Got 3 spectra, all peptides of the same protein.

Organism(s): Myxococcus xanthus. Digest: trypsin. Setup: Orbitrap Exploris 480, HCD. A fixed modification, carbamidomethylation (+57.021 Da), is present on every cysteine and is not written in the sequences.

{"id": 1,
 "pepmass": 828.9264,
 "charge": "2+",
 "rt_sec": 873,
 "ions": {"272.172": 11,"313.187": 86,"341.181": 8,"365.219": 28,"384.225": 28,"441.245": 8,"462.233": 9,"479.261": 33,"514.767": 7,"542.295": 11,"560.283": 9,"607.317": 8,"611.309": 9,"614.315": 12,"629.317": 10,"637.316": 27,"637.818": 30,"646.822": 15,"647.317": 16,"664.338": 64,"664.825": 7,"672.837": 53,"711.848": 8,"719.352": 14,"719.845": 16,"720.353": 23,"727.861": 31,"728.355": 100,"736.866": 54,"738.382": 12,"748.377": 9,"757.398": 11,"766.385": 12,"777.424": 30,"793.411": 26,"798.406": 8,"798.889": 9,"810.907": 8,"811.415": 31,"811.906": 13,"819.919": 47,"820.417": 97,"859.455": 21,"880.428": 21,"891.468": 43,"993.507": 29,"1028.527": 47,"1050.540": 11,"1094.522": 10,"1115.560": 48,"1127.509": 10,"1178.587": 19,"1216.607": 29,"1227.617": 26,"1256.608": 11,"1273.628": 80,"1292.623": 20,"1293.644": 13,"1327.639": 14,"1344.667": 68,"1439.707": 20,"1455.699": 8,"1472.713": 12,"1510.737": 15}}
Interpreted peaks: 365.219 y3, 479.261 y4, 607.317 y5, 664.338 y6, 777.424 y7, 891.468 y8, 1028.527 y9, 514.767 y9^2, 1115.560 y10, 1216.607 y11, 1273.628 y12, 637.316 y12^2, 1344.667 y13, 672.837 y13^2, 1472.713 y14, 736.866 y14^2, 793.411 y15^2, 313.187 b3, 384.225 b4, 441.245 b5, 542.295 b6, 766.385 b8, 880.428 b9, 993.507 b10, 1050.540 b11, 1178.587 b12, 1292.623 b13, 646.822 b13^2, 1439.707 b14, 720.353 b14^2, 1510.737 b15, 462.233 y4-NH3, 647.317 y6-NH3, 1256.608 y12-NH3, 1327.639 y13-NH3, 1455.699 y14-NH3, 727.861 y14-H2O^2, 728.355 y14-NH3^2, 611.309 b7-H2O, 748.377 b8-H2O, 637.818 b13-H2O^2, 711.848 b14-NH3^2, 819.919 precursor-H2O^2, 820.417 precursor-NH3^2
Possible peptides: {"ALQAGTSHNLGQNFAK": 0.99}

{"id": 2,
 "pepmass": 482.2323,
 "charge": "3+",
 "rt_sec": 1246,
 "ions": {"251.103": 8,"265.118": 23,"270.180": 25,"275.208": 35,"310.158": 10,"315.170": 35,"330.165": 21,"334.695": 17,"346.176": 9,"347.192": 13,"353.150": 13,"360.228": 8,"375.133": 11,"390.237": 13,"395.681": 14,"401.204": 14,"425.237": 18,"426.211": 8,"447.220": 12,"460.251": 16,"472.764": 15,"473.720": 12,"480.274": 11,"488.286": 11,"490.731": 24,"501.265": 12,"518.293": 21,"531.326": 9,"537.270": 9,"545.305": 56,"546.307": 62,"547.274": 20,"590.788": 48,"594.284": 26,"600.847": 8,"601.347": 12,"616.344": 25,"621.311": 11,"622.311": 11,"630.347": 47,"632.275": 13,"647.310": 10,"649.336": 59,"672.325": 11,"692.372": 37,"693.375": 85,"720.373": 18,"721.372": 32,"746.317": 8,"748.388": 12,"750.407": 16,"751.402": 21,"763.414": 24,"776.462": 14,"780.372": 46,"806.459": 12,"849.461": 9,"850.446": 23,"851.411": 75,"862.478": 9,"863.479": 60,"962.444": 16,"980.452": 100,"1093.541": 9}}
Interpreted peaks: 275.208 y2, 390.237 y3, 518.293 y4, 649.336 y5, 780.372 y6, 851.411 y7, 426.211 y7^2, 980.452 y8, 490.731 y8^2, 1093.541 y9, 547.274 y9^2, 590.788 y10^2, 672.325 y11^2, 265.118 b2, 594.284 b5, 501.265 y4-NH3, 962.444 y8-H2O, 447.220 b4-H2O, 647.310 b6-H2O, 330.165 SIE internal, 375.133 MQD internal, 401.204 SIEA internal
Possible peptides: {"TYSIEAMMQDKK": 0.99}
Looks chimeric with: VGLFGGAGVGK [z=2] - 270.180 b3, 360.228 y4, 488.286 y6, 545.305 y7, 692.372 y8, 862.478 y10

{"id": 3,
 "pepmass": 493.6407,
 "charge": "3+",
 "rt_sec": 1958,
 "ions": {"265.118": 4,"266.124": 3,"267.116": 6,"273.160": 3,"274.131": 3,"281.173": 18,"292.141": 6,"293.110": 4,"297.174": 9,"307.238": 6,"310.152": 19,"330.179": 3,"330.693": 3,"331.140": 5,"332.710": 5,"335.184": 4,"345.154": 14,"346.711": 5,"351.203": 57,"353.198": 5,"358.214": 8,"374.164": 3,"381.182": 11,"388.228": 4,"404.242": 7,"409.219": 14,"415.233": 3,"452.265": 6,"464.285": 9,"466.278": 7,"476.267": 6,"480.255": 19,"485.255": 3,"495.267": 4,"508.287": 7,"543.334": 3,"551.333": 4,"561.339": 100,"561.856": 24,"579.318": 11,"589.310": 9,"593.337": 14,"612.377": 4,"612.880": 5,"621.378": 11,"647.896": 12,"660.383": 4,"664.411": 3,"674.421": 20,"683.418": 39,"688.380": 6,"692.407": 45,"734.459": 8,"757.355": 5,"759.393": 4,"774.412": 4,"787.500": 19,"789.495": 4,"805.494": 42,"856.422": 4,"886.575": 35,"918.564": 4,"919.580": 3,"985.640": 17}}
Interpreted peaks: 351.203 y3, 464.285 y4, 561.339 y5, 281.173 y5^2, 674.421 y6, 787.500 y7, 886.575 y8, 985.640 y9, 561.856 y10^2, 612.377 y11^2, 647.896 y12^2, 683.418 y13^2, 593.337 b6, 297.174 b6^2, 692.407 b7, 346.711 b7^2, 805.494 b8, 918.564 b9, 476.267 b5-H2O, 664.411 a7, 292.141 ATH-H2O internal, 310.152 ATH internal, 358.214 PIF internal, 409.219 ATHV internal, 415.233 PIFG internal, 612.880 y11^2 isotope
Possible peptides: {"LAATHVVIIPIFGK": 0.99}

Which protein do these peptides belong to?
Proline--tRNA ligase (proS, Q1CXV1).

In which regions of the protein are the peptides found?
TYSIEAMMQDKK (215-226), ALQAGTSHNLGQNFAK (227-242), LAATHVVIIPIFGK (289-302).

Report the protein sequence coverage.
9%, that is 42 of 483 residues.